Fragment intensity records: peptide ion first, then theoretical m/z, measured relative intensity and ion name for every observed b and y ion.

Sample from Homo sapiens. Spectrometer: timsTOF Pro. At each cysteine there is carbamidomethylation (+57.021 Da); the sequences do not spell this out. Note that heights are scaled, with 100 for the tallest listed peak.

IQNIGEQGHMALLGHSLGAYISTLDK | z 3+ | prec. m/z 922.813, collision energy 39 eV
242.150 88 b2
262.140 51 y2
356.193 87 b3
469.277 99 b4
489.244 100 b9(2+)
563.304 49 y5
652.846 68 y12(2+)
655.341 64 b6
676.388 6 y6
681.357 47 y13(2+)
783.400 48 b7
794.441 74 y15(2+)
843.923 39 b16(2+)
895.479 88 y17(2+)
910.488 28 y8
964.009 64 y18(2+)
964.494 60 b19(2+)
967.509 45 y9
992.520 47 y19(2+)
1046.026 86 b20(2+)
1056.549 41 y20(2+)
1080.594 38 y10
1121.070 12 y21(2+)
1149.581 70 y22(2+)
1167.626 53 y11
1263.145 13 y24(2+)
1310.663 6 b25(2+)
1327.174 35 y25(2+)

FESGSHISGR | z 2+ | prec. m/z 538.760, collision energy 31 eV
319.172 100 y3
432.257 62 y4
569.315 45 y5
656.347 44 y6
713.369 63 y7
800.401 76 y8
929.444 46 y9

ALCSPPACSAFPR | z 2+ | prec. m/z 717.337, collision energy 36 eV
345.159 70 b3
577.309 58 y5
697.334 100 b7
737.340 97 y6
808.377 58 y7
905.430 84 y8
1002.483 77 y9
1249.545 83 y11

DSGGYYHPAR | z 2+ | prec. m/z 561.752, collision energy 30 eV
343.209 100 y3
480.173 85 b5
480.268 45 y4
643.331 42 y5
780.295 33 b7
806.394 24 y6
863.416 29 y7
920.437 81 y8
948.385 27 b9